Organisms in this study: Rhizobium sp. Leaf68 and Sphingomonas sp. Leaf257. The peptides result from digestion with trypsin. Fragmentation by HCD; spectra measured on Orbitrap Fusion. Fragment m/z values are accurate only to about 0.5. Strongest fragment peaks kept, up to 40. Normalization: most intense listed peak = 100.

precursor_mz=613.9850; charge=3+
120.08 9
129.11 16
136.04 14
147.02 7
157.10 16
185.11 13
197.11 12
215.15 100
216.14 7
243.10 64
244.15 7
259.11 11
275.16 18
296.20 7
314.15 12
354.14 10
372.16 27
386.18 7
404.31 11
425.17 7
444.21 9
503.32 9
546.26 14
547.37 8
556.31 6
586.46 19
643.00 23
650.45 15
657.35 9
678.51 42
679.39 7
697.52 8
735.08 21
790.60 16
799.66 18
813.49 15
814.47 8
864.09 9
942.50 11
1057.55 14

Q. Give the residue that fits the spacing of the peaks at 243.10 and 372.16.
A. The peaks are 129.06 apart, matching glutamate (E) with residue mass 129.04.

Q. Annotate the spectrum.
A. y1 +K at 147.02, y2 +K at 275.16, y3 +E at 404.31, y4 +V at 503.32, y5 +F at 650.45, y6 +Y at 813.49, y7 +E at 942.50, y8 +D at 1057.55, y9(2+) +N at 586.46, y10(2+) +L at 643.00, y11(2+) +A at 678.51, y12(2+) +I at 735.08, y13(2+) +E at 799.66, y14(2+) +E at 864.09, b2 +LE at 243.10, b3 +E at 372.16, b5 +IA at 556.31, y1-H2O at 129.11, y3-H2O at 386.18, y13-H2O(2+) at 790.60, b3-H2O at 354.14, a2 at 215.15, Imm-F at 120.08, Imm-Y at 136.04, y6+i at 814.47

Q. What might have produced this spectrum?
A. LEEIALNDEYFVEKK (confident)

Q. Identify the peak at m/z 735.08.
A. m/z 735.08 is y12(2+): the last 12 residues (IALNDEYFVEKK), charge 2+.